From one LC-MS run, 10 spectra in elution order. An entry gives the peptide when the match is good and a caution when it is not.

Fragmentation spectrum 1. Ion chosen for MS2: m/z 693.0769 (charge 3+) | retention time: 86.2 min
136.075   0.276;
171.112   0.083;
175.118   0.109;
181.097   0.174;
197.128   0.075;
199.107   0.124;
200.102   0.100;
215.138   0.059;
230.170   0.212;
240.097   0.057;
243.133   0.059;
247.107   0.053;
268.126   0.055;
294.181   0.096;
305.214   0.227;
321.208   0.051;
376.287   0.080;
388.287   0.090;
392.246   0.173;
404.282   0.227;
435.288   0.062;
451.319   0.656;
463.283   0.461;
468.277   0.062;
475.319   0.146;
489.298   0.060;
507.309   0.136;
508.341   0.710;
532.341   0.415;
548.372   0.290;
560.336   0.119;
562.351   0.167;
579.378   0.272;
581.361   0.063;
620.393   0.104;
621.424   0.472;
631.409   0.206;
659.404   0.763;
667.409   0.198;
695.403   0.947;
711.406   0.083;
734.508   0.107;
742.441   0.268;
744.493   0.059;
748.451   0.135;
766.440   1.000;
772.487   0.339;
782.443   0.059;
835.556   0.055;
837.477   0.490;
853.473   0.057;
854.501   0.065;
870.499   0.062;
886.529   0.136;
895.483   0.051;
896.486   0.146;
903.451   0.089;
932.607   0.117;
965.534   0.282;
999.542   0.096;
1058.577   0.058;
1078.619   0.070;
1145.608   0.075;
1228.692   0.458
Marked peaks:
305.214,cleaved tag
392.246,b1
435.288,a2
451.319,y1
463.283,b2
508.341,y2
532.341,a3
560.336,b3
621.424,y3
631.409,a4
659.404,b4
734.508,y4
744.493,a5
772.487,b5
835.556,y5
886.529,b6
932.607,y6
1058.577,b8
1145.608,b9
Best hit: [TMTpro]-SAPVINN[Deamidated]GSPTILGK[TMTpro]
Certainty: 90%
Elemental formula: C80[13C]14H159N19[15N]4O28
Calculated monoisotopic mass: 2076.2076 Da
Backbone bonds with an ion: 13 of 14
Taxon: Mus musculus
Precursor neutral mass: 2076.209 Da
Stretches of unproven order: N7-G8

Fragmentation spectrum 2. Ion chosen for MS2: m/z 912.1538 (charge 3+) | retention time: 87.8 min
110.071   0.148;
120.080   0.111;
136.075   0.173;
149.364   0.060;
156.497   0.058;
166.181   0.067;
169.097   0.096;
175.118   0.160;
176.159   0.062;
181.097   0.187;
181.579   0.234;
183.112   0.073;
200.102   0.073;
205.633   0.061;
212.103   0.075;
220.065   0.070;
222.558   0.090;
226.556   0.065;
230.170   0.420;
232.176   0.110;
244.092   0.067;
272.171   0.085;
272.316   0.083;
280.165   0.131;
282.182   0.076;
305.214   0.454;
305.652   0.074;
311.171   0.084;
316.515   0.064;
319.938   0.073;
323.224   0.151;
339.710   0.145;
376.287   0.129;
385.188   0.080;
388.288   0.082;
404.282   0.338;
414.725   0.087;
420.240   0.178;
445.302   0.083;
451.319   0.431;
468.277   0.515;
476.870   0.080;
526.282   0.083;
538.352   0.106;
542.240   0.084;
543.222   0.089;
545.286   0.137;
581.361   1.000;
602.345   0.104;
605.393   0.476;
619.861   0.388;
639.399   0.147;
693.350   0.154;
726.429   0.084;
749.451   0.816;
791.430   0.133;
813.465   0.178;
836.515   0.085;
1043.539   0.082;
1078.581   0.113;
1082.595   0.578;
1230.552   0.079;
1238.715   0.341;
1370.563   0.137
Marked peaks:
136.075,imm(Y)
282.182,internal LPA
305.214,cleaved tag
451.319,y1
468.277,b1
538.352,y2
581.361,b2
639.399,y3
726.429,y4
749.451,b4
813.465,y5
Best hit: [TMTpro]-YLPAITSTPTVNENDSSTSK[TMTpro] as its M+1 isotope
Certainty: 90%
Elemental formula: C106[13C]14H195N25[15N]4O42
Calculated monoisotopic mass: 2732.4366 Da
Backbone bonds with an ion: 8 of 19
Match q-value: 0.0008
Taxon: Mus musculus
Precursor neutral mass: 2733.440 Da (M+1 peak)
Stretches of unproven order: P3-A4, I5-D15

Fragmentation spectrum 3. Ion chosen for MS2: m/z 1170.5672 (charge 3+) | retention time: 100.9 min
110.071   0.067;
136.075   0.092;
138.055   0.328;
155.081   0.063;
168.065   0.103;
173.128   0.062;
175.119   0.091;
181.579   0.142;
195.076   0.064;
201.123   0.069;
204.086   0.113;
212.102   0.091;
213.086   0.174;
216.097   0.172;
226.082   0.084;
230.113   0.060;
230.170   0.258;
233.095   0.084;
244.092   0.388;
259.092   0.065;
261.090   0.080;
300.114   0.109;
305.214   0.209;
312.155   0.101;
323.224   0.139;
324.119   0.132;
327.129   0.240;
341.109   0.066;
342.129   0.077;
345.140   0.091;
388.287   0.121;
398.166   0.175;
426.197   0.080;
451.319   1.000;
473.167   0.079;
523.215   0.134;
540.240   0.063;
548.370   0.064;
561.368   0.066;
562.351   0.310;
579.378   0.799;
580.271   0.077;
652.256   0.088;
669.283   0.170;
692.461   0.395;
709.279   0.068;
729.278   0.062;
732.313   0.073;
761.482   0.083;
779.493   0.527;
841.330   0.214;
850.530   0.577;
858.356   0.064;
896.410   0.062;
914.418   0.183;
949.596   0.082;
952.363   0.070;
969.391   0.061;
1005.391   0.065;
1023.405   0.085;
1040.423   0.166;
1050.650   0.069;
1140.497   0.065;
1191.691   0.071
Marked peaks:
173.128,internal SL-CO
201.123,internal SL
212.102,internal QT-H2O
213.086,internal PD
216.097,a2
226.082,b2-H2O
230.113,internal QT
233.095,internal ME-CO
244.092,b2
259.092,internal EE
261.090,internal ME
305.214,cleaved tag
312.155,internal PDV
327.129,b3-H2O
345.140,b3
398.166,b4-H2O
426.197,internal PDVN
451.319,y1
540.240,internal PDVNN
561.368,y2-H2O
562.351,y2-NH3
579.378,y2
669.283,internal PDVNNE
692.461,y3
732.313,b7
761.482,y4-H2O
779.493,y4
850.530,y5
914.418,b9-H2O
949.596,y6
1050.650,y7
Best hit: NETASQTSLPDVNNEGDQAVMEETVASLQK[TMTpro]
Certainty: 90%
Elemental formula: C138[13C]7H238N38[15N]2O58S
Calculated monoisotopic mass: 3508.6800 Da
Backbone bonds with an ion: 10 of 29
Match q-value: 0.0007
Taxon: Mus musculus
Precursor neutral mass: 3508.680 Da
Stretches of unproven order: N1-E2, A4-T7, S8-E23

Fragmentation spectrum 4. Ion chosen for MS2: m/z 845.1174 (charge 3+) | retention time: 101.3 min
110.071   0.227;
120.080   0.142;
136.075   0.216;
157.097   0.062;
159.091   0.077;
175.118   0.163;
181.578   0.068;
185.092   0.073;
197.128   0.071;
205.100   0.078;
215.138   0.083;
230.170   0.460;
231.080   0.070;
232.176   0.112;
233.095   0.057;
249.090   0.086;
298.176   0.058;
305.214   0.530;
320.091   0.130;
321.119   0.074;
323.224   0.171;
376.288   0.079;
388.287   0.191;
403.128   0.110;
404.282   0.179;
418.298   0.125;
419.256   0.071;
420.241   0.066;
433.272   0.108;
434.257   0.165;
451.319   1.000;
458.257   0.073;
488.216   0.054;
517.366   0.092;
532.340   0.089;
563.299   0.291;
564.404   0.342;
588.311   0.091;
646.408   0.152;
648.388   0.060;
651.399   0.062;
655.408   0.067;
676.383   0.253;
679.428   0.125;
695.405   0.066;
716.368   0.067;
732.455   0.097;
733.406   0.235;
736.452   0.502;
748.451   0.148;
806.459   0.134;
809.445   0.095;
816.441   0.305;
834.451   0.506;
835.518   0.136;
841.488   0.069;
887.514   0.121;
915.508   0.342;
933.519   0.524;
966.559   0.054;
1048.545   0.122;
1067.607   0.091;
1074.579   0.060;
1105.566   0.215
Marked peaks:
157.097,internal VG
197.128,internal TI-H2O
205.100,internal TM-CO
215.138,internal TI
231.080,internal M[Oxidation]T-H2O
233.095,internal TM
249.090,internal M[Oxidation]T
305.214,cleaved tag
320.091,internal N[Deamidated]GM[Oxidation]
434.257,b1
451.319,y1
563.299,b2
564.404,y2
648.388,a3
676.383,b3
679.428,y3
733.406,b4
736.452,y4
806.459,a5
816.441,b5-H2O
834.451,b5
835.518,y5
915.508,b6-H2O
933.519,b6
966.559,y6
1048.545,b7
1067.607,y7
1105.566,b8
Best hit: [TMTpro]-EELGTVN[Deamidated]GM[Oxidation]TITMVGDLK[TMTpro]
Certainty: 90%
Elemental formula: C96[13C]14H187N21[15N]4O37S2
Calculated monoisotopic mass: 2532.3312 Da
Backbone bonds with an ion: 15 of 17
Taxon: Mus musculus
Precursor neutral mass: 2532.330 Da
Stretches of unproven order: M9-I11

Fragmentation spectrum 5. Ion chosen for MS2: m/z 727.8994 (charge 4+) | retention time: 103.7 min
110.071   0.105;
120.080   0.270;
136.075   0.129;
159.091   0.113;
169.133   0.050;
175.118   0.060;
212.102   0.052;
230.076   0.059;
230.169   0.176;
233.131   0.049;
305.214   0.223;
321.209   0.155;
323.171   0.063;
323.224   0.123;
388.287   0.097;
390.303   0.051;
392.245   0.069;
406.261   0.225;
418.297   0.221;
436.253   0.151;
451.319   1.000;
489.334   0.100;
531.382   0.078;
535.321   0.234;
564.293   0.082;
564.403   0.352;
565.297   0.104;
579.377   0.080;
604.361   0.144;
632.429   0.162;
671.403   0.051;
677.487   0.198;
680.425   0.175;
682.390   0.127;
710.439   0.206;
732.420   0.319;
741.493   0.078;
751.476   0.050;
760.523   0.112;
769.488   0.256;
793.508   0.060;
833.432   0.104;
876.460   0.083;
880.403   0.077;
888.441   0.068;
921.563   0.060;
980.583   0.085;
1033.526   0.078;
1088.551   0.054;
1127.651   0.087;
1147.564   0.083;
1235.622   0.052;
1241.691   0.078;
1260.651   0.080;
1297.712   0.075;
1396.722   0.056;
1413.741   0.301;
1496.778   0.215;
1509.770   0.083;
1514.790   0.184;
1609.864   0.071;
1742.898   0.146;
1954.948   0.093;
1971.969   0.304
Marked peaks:
110.071,imm(H)
120.080,imm(F)
212.102,internal PN
230.076,internal DN
305.214,cleaved tag
390.303,a1
418.297,b1
451.319,y1
531.382,b2
564.403,y2
632.429,b3
677.487,y3
741.493,a4
751.476,b4-H2O
760.523,y4-CH4SO
769.488,b4
980.583,b6
1127.651,b7
1241.691,b8
1396.722,b10-NH3
1413.741,b10
1496.778,b11-H2O
1514.790,b11
1609.864,b12-H2O
1742.898,b13
1954.948,b15-NH3
1971.969,b15
Best hit: [TMTpro]-IITHPNFNGN[Deamidated]TLDNDIM[Oxidation]LIK[TMTpro]
Certainty: 80%
Runners-up: [TMTpro]-IITHPNFN[Deamidated]GNTLDNDIM[Oxidation]LIK[TMTpro] [15%]
The fragments leave the site open.
Taxon: Sus scrofa
Precursor neutral mass: 2907.568 Da

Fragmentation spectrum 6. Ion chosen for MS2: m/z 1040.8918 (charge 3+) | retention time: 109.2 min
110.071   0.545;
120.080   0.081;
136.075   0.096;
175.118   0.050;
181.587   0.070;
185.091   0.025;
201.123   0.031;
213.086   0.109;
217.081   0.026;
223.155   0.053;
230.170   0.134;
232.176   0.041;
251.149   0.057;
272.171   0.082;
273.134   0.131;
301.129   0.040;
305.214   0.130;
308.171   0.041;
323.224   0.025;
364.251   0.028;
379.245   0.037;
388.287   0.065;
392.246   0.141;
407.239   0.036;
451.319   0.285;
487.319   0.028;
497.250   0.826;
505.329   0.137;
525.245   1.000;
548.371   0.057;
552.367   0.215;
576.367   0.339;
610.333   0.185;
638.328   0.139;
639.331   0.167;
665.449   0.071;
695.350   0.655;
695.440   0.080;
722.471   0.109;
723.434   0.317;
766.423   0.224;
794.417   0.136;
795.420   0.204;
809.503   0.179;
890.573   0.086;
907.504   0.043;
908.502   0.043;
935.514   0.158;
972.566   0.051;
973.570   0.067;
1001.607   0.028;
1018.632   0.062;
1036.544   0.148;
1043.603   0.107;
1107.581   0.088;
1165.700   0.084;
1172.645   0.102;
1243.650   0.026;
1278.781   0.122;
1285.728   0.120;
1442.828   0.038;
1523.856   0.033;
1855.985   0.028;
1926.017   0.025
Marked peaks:
120.080,imm(F)
175.118,y1
272.171,y2
305.214,cleaved tag
364.251,a1
392.246,b1
487.319,b2-H2O
505.329,b2
548.371,a3
576.367,b3
695.440,a4
723.434,b4
890.573,y5
935.514,b6
1001.607,y6-NH3
1018.632,y6
1165.700,y7
1278.781,y8
Best hit: [TMTpro]-SLAFPDLSEGSSTEDLFQSVK[TMTpro]PR as its M+2 isotope
Certainty: 99%
Elemental formula: C126[13C]14H222N30[15N]4O45
Calculated monoisotopic mass: 3117.6479 Da
Backbone bonds with an ion: 11 of 22
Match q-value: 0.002
Taxon: Mus musculus
Precursor neutral mass: 3119.654 Da (M+2 peak)
Stretches of unproven order: P5-D6, L7-D15, S19-K21

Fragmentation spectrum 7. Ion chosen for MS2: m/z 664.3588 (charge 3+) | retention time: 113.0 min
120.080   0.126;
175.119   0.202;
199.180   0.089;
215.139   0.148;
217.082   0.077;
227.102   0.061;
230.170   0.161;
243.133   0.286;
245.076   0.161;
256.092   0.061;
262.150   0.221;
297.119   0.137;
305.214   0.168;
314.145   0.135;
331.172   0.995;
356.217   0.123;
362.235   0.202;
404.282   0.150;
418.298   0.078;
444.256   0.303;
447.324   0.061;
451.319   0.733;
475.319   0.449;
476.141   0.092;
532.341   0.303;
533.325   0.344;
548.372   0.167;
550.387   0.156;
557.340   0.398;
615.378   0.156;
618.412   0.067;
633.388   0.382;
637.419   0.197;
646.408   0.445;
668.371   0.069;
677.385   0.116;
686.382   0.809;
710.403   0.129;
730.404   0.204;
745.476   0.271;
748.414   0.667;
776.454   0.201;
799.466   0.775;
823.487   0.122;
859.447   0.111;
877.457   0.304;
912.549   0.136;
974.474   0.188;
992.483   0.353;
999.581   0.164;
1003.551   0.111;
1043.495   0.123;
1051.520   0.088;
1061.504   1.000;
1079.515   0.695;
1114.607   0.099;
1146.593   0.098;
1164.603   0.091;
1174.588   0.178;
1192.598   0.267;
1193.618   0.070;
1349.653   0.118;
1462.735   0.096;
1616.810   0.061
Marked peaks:
175.119,y1
215.139,internal LT
217.082,internal TD
245.076,internal DE
262.150,y2
305.214,cleaved tag
362.235,b1
447.324,a2
475.319,b2
532.341,b3
615.378,b4-H2O
633.388,b4
668.371,y6-H2O
686.382,y6
730.404,b5-H2O
748.414,b5
799.466,y7
859.447,b6-H2O
877.457,b6
912.549,y8
974.474,b7-H2O
992.483,b7
999.581,y9
1051.520,a8
1061.504,b8-H2O
1079.515,b8
1114.607,y10
1164.603,a9
1174.588,b9-H2O
1192.598,b9
Best hit: [TMTpro]-GLGTDEDSILN[Ammonia-loss]LLTSR
Certainty: 70%
Precursor neutral mass: 1990.055 Da

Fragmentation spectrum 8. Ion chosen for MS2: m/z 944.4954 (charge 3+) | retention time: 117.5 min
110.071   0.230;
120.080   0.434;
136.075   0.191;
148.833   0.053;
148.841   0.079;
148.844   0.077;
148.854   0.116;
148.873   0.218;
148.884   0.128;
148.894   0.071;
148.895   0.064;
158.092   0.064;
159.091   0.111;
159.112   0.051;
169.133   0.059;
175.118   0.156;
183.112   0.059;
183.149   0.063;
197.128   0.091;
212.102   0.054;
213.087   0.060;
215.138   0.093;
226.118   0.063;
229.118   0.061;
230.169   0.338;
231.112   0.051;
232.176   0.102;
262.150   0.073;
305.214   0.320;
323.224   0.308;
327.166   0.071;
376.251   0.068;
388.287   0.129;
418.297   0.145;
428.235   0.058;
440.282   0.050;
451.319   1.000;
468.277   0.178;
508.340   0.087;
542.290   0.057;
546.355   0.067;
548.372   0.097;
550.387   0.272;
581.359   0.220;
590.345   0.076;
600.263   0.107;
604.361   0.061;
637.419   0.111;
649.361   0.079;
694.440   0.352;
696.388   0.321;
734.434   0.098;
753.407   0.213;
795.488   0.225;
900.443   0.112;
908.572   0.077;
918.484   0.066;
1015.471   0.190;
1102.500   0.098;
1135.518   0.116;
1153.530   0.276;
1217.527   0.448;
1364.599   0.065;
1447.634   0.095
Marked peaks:
120.080,imm(F)
136.075,imm(Y)
197.128,internal LT-H2O
215.138,internal LT
229.118,internal LD
305.214,cleaved tag
440.282,a1
451.319,y1
468.277,b1
550.387,y2
581.359,b2
637.419,y3
694.440,y4
696.388,b3
753.407,b4
795.488,y5
900.443,b5
908.572,y6
1015.471,b6
1102.500,b7
1153.530,b8-CH4SO
1217.527,b8
1364.599,b9
1447.634,b10-H2O
Best hit: [TMTpro]-YLDGM[Oxidation]DSDFTSVTGLLTGSVK[TMTpro] as its M+1 isotope
Certainty: 99%
Elemental formula: C112[13C]14H202N24[15N]4O42S
Calculated monoisotopic mass: 2829.4603 Da
Backbone bonds with an ion: 15 of 20
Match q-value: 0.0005
Precursor neutral mass: 2830.464 Da (M+1 peak)
Stretches of unproven order: T10-L15

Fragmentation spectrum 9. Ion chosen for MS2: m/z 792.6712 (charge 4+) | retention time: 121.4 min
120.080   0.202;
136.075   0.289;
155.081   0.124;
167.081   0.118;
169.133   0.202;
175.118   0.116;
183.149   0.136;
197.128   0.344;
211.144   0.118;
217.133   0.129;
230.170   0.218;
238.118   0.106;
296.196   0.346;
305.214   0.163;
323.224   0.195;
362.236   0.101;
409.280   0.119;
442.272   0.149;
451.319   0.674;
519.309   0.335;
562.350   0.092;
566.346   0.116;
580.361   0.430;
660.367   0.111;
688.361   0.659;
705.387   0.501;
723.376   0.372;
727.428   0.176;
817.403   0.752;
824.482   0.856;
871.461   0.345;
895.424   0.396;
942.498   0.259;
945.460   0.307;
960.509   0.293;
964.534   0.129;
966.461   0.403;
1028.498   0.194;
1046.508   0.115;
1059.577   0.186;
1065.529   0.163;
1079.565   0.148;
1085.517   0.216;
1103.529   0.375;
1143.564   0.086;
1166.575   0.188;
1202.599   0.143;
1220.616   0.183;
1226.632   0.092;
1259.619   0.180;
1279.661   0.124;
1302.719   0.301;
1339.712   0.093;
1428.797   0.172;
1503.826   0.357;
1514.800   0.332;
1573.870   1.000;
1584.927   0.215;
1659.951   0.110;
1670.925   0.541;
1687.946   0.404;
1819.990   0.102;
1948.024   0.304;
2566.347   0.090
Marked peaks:
120.080,imm(F)
136.075,imm(Y)
296.196,internal PVV
305.214,cleaved tag
362.236,b1
409.280,internal LPVV
451.319,y1
562.350,y2-H2O
580.361,y2
660.367,a3
688.361,b3
727.428,y3
817.403,b4
824.482,y4
945.460,b5
964.534,y6-CH4SO
1028.498,b6-H2O
1046.508,b6
1079.565,y7-CH4SO
1085.517,b7-H2O
1103.529,b7
1143.564,y7
1202.599,b8
1226.632,y8-CH4SO
1259.619,b9
1339.712,y9-CH4SO
Best hit: [TMTpro]-GYYEQTGVGPLPVVLFN[Deamidated]GM[Oxidation]PFEK[TMTpro]
Certainty: 90%
Elemental formula: C136[13C]14H225N27[15N]4O41S
Calculated monoisotopic mass: 3166.6546 Da
Backbone bonds with an ion: 13 of 22
Taxon: Mus musculus
Precursor neutral mass: 3166.656 Da
Stretches of unproven order: P10-F16, N17-M19

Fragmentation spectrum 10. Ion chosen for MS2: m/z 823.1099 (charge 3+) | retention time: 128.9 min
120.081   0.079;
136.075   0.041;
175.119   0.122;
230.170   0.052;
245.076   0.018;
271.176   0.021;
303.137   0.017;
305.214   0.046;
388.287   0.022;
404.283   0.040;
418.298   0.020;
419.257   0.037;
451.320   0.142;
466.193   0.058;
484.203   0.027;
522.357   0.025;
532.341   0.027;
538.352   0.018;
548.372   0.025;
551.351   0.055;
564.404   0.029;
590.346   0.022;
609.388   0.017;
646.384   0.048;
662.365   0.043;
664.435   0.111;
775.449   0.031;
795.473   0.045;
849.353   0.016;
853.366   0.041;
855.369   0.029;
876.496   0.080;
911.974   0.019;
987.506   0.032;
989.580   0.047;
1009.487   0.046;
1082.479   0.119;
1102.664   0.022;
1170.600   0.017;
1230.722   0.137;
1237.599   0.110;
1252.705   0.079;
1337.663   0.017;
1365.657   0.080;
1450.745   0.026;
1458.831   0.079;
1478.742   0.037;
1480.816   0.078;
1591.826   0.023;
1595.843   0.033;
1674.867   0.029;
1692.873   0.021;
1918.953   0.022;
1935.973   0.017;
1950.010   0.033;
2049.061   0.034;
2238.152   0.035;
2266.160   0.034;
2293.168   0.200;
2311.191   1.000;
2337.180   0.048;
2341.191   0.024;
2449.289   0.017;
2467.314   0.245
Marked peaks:
175.119,y1
271.176,y2-NH3
305.214,cleaved tag
419.257,b1
532.341,b2
646.384,b3
662.365,y6
775.449,y7
876.496,y8
989.580,y9
1009.487,b6
1102.664,y10
1230.722,y11
1237.599,b8
1337.663,a9
1365.657,b9
1450.745,a10
1458.831,y13
1478.742,b10
1591.826,b11
1595.843,y14
1674.867,b12-H2O
1692.873,b12
1918.953,y17-NH3
1935.973,y17
1950.010,b15
2049.061,y18
2467.314,precursor
Best hit: [TMTpro]-NLNPEDIDQLITISGMVIR with a sodium ion in place of a proton (+21.982 Da); the site is not settled
Certainty: 90%
Taxon: Mus musculus
Precursor neutral mass: 2466.308 Da

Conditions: The material is from Mus musculus. Conditions of this sample: material: chondrocytes; extract: total protein (unenriched); fraction: 09. Protein cleavage by trypsin. Acquisition instrument: Orbitrap Fusion Lumos.